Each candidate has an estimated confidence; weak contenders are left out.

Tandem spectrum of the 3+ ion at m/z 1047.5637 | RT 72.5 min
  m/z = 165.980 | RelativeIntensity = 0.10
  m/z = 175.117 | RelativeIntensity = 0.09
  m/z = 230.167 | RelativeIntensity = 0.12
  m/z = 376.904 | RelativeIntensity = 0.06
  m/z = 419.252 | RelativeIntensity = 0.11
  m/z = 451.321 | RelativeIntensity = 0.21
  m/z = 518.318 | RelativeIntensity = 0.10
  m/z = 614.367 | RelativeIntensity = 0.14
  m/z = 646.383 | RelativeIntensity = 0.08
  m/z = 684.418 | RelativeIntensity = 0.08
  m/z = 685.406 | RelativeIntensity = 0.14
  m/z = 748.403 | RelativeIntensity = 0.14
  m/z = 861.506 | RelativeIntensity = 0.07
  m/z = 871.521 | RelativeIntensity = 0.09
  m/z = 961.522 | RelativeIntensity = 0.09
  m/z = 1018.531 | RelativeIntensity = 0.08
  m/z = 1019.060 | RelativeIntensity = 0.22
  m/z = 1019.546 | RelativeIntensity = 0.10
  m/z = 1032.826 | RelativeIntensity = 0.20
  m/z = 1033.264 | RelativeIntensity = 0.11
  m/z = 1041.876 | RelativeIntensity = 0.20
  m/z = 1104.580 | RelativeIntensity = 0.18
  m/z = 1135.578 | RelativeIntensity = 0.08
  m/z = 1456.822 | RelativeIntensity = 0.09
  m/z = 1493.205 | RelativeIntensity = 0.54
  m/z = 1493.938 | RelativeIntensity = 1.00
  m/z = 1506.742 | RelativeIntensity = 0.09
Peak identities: 451.32 = y1 +K(tmtpro) | 614.37 = y2 +Y | 685.41 = y3 +A | 871.52 = y5 +SV | 684.42 = y9(2+) | 1019.06 = y15(2+) | 419.25 = b1 +(tmtpro)-N | 518.32 = b2 +V | 748.40 = b4 +TE | 861.51 = b5 +L | 1104.58 = b7 +NE | 1135.58 = b17(2+) | 961.52 = y14-H2O(2+) | 1041.88 = parent-NH3(3+)
ID: (tmtpro)-NVTELNEPLSNEERNLLSVAYK(tmtpro) - 0.90
Matched intensity: 41%
Bond coverage: 10 of 21
Residues whose order the peaks leave open: T3-E4, N6-E7, P8-E13, R14-L17, S18-V19

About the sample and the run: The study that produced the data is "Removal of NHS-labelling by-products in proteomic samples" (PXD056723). Species in the dataset: Homo sapiens and Bos taurus. Tryptic digests labelled with TMTpro, quenched/treated with Tris, hydroxylamine or methylamine (or methanol, ammonium hydroxide for protein mix, 3 h); channels pooled and phosphopeptides enriched with magnetic Zr IMAC beads; LC-MS/MS on Orbitrap Ascend. Sample details: strain: Expi293; material: cell line tryptic peptides; treatment: Tris quench. The digest was prepared with trypsin. Mass spectrometer Orbitrap Ascend, fragmentation HCD.